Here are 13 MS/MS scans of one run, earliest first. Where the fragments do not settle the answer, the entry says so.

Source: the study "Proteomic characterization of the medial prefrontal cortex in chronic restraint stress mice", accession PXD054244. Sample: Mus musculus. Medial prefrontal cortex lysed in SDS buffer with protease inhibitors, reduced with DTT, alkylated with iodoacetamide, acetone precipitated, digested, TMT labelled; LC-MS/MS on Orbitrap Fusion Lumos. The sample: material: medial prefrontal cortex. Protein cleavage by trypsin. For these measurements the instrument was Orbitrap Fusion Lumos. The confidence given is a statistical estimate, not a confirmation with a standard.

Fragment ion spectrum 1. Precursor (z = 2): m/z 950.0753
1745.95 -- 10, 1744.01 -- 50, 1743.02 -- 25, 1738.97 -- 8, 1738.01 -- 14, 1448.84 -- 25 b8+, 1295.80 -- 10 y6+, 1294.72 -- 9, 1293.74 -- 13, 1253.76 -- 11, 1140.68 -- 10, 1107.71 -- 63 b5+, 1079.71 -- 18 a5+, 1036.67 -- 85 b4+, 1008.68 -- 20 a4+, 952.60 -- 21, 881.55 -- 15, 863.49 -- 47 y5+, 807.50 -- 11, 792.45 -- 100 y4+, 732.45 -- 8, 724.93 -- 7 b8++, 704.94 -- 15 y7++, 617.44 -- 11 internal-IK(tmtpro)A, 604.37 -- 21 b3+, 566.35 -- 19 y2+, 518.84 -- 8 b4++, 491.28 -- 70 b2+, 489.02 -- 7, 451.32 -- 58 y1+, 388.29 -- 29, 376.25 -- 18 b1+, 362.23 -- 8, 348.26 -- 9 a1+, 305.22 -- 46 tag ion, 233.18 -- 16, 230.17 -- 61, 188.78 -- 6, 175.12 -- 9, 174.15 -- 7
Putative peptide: (tmtpro)-ADIK(tmtpro)APEDK(tmtpro) (prob. 0.99)
Mods: a TMTpro tag on the N-terminus, a TMTpro tag on K4 and a TMTpro tag on K9; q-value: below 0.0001; Source protein: ATP synthase F(1) complex subunit gamma, mitochondrial (Atp5f1c, Q91VR2); Order not fixed by the main ion series: P6-E7

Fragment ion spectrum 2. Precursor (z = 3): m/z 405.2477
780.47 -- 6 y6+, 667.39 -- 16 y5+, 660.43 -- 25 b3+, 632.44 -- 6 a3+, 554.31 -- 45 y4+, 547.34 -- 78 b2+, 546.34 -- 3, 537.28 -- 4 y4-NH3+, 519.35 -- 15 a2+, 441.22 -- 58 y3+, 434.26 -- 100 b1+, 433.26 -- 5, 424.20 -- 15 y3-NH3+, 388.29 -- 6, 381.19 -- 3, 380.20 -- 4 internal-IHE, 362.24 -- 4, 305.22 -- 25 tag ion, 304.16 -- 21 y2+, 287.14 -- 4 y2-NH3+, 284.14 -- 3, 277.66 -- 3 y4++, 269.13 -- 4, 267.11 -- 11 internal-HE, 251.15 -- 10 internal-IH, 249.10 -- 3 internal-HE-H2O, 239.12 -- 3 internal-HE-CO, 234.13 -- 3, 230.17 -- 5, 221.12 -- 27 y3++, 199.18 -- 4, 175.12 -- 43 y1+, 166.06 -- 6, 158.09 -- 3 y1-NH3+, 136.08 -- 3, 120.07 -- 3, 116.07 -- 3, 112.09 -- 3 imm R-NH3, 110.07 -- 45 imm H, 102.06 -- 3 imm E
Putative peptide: (tmtpro)-ELLIHER (prob. 0.99)
Mods: a TMTpro tag on the N-terminus; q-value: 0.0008; Source protein: Ubiquitin thioesterase otulin (Otulin, Q3UCV8); Order not fixed by the main ion series: none

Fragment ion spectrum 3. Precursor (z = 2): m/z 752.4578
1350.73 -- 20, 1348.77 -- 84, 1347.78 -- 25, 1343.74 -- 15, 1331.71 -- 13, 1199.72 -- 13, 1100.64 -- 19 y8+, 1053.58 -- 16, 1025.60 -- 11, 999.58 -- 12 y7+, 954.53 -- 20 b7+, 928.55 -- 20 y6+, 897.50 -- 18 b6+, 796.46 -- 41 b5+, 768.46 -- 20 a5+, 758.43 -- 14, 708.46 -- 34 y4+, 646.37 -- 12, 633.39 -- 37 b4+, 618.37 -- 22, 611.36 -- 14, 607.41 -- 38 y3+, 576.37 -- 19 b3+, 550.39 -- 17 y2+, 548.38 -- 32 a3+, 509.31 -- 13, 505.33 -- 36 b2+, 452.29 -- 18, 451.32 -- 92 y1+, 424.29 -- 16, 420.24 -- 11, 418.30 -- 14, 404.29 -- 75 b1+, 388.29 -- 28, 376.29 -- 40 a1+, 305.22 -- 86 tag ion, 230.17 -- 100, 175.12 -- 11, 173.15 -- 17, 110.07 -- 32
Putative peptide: (tmtpro)-VTAGYTGVK(tmtpro) (prob. 0.99)
Mods: a TMTpro tag on the N-terminus and a TMTpro tag on K9; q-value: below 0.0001; Source protein: Microtubule-actin cross-linking factor 1, isoforms 1/2/3/4 (Macf1, Q9QXZ0); Order not fixed by the main ion series: none

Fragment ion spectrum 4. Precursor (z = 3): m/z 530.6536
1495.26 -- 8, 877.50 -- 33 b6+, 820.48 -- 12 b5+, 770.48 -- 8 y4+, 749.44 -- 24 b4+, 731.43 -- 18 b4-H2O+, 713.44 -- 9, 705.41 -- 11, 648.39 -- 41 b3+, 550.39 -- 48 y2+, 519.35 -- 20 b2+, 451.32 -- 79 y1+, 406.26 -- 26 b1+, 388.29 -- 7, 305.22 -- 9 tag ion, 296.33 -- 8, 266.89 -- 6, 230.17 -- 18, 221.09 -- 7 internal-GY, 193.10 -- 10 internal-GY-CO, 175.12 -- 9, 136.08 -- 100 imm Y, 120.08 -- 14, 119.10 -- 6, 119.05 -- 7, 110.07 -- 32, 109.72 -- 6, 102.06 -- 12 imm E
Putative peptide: (tmtpro)-TLETAGYVK(tmtpro) (prob. 0.99)
Mods: a TMTpro tag on the N-terminus and a TMTpro tag on K9; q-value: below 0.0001; Source protein: Janus kinase and microtubule-interacting protein 3 (Jakmip3, Q5DTN8); Order not fixed by the main ion series: none

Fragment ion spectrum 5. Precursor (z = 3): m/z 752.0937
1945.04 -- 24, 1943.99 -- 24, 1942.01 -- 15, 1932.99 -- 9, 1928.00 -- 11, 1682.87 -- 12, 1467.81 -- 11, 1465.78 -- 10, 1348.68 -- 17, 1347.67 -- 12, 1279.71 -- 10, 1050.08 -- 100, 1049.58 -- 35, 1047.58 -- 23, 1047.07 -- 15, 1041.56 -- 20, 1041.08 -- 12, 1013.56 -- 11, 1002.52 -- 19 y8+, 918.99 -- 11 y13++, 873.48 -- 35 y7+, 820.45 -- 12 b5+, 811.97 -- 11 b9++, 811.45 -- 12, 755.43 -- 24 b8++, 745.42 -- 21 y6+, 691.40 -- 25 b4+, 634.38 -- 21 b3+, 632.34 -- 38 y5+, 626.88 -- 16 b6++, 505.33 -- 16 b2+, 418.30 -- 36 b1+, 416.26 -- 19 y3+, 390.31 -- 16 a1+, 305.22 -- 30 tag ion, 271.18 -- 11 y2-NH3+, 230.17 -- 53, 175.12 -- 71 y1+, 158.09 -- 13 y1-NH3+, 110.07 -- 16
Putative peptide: (tmtpro)-LSEGEK(tmtpro)EQISEQLR (prob. 0.99)
Mods: a TMTpro tag on the N-terminus and a TMTpro tag on K6; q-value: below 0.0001; Source protein: Microtubule-actin cross-linking factor 1, isoforms 1/2/3/4 (Macf1, Q9QXZ0); Order not fixed by the main ion series: S10-E11, Q12-L13

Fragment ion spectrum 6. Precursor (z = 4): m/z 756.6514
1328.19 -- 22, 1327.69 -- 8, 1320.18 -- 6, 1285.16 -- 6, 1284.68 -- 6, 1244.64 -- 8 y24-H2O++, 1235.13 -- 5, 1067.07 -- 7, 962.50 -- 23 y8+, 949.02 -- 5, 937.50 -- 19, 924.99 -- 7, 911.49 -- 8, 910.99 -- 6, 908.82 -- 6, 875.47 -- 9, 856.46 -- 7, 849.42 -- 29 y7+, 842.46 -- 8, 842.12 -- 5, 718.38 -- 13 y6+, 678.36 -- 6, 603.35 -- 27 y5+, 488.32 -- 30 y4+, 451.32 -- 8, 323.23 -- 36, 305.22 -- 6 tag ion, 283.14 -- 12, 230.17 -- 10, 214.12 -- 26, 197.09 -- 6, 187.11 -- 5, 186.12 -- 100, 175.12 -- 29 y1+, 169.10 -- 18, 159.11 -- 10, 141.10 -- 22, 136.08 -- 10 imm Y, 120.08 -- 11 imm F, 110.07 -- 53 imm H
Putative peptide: (tmtpro)-NVSVTAYRPLGGSGGGFHLMDDTVIR (prob. 0.60)

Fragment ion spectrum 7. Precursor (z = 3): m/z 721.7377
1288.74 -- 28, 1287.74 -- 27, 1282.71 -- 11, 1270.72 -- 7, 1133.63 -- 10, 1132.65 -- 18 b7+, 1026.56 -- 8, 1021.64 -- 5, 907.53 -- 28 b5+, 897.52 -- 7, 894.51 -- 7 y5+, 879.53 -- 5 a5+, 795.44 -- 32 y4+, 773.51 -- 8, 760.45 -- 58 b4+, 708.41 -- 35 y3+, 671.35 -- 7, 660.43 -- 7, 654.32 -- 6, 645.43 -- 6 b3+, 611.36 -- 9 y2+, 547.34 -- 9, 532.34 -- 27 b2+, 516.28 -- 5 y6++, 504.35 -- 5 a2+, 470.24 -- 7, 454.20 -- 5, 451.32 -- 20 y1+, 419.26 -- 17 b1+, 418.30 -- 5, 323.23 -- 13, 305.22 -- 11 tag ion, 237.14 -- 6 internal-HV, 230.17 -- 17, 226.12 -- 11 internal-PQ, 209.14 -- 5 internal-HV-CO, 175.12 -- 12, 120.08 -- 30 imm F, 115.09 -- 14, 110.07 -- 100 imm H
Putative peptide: (tmtpro)-NILDFPQHVSPC(cam)K(tmtpro) (prob. 0.99)
Mods: a TMTpro tag on the N-terminus, carbamidomethylation on C12 and a TMTpro tag on K13; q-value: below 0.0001; Source protein: Thimet oligopeptidase (Thop1, Q8C1A5); Order not fixed by the main ion series: P6-Q7

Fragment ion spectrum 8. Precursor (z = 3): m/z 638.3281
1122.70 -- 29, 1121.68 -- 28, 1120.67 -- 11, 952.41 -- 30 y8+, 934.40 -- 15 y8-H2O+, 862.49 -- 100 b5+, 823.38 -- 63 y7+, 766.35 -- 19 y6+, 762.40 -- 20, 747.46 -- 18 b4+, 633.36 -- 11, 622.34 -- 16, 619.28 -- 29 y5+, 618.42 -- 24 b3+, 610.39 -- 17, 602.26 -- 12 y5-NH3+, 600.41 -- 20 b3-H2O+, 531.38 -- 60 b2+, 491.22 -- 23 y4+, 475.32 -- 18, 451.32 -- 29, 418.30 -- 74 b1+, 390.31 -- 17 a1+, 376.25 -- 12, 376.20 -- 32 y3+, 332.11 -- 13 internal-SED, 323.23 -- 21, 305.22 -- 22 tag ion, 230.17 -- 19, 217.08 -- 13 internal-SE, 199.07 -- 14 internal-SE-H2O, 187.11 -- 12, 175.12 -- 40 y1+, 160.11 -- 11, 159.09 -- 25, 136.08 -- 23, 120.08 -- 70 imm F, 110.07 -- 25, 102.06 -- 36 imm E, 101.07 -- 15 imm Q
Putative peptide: (tmtpro)-LLSEDVEGFQDSNR (prob. 0.99)
Mods: a TMTpro tag on the N-terminus; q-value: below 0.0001; Source protein: Hephaestin (Heph, Q9Z0Z4); Order not fixed by the main ion series: S12-N13

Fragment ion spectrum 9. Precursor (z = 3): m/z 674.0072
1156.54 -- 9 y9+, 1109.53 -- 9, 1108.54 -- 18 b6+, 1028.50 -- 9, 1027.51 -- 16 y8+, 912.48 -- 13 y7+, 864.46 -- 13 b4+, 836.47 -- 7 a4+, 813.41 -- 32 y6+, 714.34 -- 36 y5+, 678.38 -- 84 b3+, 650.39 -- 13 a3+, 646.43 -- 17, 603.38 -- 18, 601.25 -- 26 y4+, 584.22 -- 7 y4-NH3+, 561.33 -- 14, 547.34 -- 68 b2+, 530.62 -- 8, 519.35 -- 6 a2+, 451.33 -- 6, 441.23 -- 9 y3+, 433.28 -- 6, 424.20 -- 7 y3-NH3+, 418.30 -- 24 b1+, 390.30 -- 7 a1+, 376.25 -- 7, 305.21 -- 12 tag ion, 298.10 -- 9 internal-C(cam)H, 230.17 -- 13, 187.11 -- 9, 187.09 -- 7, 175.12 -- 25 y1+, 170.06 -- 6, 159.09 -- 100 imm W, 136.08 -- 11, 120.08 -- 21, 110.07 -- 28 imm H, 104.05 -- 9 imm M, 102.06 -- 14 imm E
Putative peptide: (tmtpro)-LEMWEDVVIC(cam)HER (prob. 0.99)
Mods: a TMTpro tag on the N-terminus and carbamidomethylation on C10; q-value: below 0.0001; Source protein: Tetratricopeptide repeat protein 27 (Ttc27, Q8CD92); Order not fixed by the main ion series: H11-E12

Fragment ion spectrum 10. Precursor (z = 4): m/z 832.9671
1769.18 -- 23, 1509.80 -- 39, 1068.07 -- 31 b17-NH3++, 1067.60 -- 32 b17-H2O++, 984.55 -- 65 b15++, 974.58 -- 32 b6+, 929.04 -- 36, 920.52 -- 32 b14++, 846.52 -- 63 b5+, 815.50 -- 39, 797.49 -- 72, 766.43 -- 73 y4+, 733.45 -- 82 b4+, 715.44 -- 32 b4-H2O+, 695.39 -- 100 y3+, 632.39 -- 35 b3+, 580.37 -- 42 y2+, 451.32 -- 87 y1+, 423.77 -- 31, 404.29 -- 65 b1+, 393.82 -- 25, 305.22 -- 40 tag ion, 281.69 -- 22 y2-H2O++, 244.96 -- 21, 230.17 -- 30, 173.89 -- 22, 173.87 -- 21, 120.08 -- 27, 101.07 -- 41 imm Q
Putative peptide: (tmtpro)-VVETIQAQLLSTHDQPSVQALADEK(tmtpro) (prob. 0.90)
Mods: a TMTpro tag on the N-terminus and a TMTpro tag on K25; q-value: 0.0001; Source protein: Serine/threonine-protein kinase BRSK1 (Brsk1, Q5RJI5); Order not fixed by the main ion series: V2-E3, A7-D14, P16-L21

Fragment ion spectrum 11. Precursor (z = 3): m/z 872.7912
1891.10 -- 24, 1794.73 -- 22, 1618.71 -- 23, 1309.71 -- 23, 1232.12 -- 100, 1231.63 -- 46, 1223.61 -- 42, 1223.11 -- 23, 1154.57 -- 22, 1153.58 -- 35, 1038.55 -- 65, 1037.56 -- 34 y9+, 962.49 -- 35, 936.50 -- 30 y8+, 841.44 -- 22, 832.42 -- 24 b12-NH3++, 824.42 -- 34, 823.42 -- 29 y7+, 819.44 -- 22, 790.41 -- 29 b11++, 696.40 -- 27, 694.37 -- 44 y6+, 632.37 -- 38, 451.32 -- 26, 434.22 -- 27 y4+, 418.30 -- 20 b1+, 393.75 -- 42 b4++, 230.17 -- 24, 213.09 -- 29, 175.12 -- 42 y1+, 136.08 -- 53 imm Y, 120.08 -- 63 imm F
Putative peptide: (tmtpro)-LRPDVNSSYQDTLEFLMAGR (prob. 0.90)
Mods: a TMTpro tag on the N-terminus; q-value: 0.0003; Source protein: FERM, ARHGEF and pleckstrin domain-containing protein 1 (Farp1, F8VPU2); Order not fixed by the main ion series: R2-D4, V5-D11, F15-L16, M17-G19

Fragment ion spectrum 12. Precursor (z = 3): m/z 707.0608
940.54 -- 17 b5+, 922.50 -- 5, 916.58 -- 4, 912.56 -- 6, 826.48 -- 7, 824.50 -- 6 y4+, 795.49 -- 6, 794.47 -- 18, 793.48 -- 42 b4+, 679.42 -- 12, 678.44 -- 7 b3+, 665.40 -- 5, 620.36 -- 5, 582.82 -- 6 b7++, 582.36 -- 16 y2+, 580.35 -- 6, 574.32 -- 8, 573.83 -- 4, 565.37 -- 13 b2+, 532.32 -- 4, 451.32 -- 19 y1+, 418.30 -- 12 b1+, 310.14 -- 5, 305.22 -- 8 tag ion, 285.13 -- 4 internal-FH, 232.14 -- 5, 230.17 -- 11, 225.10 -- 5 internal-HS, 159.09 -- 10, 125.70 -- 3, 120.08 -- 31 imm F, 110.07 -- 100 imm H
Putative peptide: (tmtpro)-LFLDFHSMEIMK(tmtpro) (prob. 0.99)
Mods: a TMTpro tag on the N-terminus and a TMTpro tag on K12; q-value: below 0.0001; Source protein: Family with sequence similarity 217, member B (Fam217b, A2AJW5); Order not fixed by the main ion series: H6-S7, E9-I10

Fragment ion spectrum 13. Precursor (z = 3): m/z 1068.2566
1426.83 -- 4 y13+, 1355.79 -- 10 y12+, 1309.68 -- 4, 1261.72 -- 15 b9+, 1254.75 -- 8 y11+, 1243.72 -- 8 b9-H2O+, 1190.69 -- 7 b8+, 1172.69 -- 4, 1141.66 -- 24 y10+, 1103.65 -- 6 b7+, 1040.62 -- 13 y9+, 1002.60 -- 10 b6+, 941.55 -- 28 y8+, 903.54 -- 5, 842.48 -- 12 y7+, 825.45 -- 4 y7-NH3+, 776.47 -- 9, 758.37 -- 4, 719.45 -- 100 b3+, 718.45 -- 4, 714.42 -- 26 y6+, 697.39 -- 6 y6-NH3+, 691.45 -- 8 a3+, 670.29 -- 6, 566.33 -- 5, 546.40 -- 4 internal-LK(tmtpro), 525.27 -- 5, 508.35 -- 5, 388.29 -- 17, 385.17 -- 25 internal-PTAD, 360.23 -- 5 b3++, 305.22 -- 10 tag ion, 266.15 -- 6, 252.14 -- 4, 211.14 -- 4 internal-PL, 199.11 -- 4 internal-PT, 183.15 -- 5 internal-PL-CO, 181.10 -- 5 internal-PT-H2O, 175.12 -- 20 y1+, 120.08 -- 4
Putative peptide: (ac)-MLK(tmtpro)PSVTSAPTADMATLTVVQPLTLDR (prob. 0.99)
Mods: acetylation on the N-terminus and a TMTpro tag on K3; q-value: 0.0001; Source protein: Protein lin-7 homolog A (Lin7a, Q8JZS0); Order not fixed by the main ion series: M1-K3, P4-V6, P10-M14, P22-D26